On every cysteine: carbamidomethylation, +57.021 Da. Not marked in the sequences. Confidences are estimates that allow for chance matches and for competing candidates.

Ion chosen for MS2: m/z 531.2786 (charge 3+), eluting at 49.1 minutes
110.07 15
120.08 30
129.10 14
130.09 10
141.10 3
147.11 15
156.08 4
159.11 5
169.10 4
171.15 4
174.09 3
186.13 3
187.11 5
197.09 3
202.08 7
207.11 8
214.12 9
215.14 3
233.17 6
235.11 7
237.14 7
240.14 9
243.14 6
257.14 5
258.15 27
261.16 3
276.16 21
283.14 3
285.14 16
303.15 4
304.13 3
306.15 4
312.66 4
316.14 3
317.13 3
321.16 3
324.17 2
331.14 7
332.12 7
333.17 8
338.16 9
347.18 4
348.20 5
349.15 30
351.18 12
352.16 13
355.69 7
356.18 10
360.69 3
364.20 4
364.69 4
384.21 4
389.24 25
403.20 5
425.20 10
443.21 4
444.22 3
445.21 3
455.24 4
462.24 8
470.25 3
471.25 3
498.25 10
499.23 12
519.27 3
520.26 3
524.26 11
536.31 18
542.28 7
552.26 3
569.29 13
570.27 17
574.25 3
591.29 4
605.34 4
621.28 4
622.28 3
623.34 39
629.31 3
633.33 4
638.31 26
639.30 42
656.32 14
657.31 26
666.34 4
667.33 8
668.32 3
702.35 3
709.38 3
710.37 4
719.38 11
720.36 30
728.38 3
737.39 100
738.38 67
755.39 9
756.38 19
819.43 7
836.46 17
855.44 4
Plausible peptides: {"N[Deamidated]VHFASVVNSFIEK": "95%"}
Mass error: +6.1 ppm | Observed mass: 1590.814 Da | Order taken from the database: N1-H3
What each peak is:
ion	m/z
y1	147.11
y2	276.16
y3	389.24
y4	536.31
y5	623.34
y6	737.39
y7	836.46
b3	352.16
b4	499.23
b5	570.27
b6	657.31
b7	756.38
b8	855.44
y1-H2O	129.10
y1-NH3	130.09
y2-H2O	258.15
y5-H2O	605.34
y6-H2O	719.38
y6-NH3	720.36
y6-NH3++	360.69
y7-NH3	819.43
b2-H2O	197.09
b5-H2O	552.26
b6-H2O	639.30
a2	187.11
a3	324.17
a5	542.28
a6	629.31
NS-CO internal	174.09
VN-CO internal	186.13
NS internal	202.08
SF-CO internal	207.11
VN internal	214.12
IE-CO internal	215.14
FI-CO internal	233.17
SF internal	235.11
VH internal	237.14
IE internal	243.14
HF-CO internal	257.14
FI internal	261.16
HF internal	285.14
NSF-H2O internal	331.14
SFI internal	348.20
NSF internal	349.15
HFA internal	356.18
HFAS internal	443.21
VHFA internal	455.24
NSFI internal	462.24
H immonium	110.07
F immonium	120.08

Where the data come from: The origin of the sample is Homo sapiens. Proteins were subjected to digestion with trypsin. Fragment ions were generated by HCD.